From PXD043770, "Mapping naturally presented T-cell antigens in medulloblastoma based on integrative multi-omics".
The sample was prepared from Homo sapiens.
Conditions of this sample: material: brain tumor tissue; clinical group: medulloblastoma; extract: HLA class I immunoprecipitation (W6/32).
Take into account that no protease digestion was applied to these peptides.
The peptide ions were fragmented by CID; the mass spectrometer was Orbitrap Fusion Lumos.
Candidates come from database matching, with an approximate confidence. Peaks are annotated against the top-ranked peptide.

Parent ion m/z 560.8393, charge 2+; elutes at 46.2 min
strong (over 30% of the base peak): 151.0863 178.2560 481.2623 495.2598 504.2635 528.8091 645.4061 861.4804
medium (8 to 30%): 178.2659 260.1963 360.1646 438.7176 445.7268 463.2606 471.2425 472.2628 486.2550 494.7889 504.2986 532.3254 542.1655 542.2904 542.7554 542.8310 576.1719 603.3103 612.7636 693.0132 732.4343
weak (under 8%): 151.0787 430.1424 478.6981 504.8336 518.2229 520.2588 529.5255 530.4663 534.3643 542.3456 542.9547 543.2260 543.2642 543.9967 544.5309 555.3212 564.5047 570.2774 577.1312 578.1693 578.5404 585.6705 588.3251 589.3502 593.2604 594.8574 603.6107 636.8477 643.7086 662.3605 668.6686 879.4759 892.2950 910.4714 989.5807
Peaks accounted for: y2 260.1963 | b4 532.3254 | y5 589.3502 | b5 645.4061 | b6 732.4343 | b7 861.4804 | b8 989.5807
Proposed peptide: RYLVISEKL (confident)
Molecular formula: C52H89N13O14 | Bond coverage: 5 of 8 | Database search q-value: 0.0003 | Organism: Homo sapiens | Precursor neutral mass: 1119.664 Da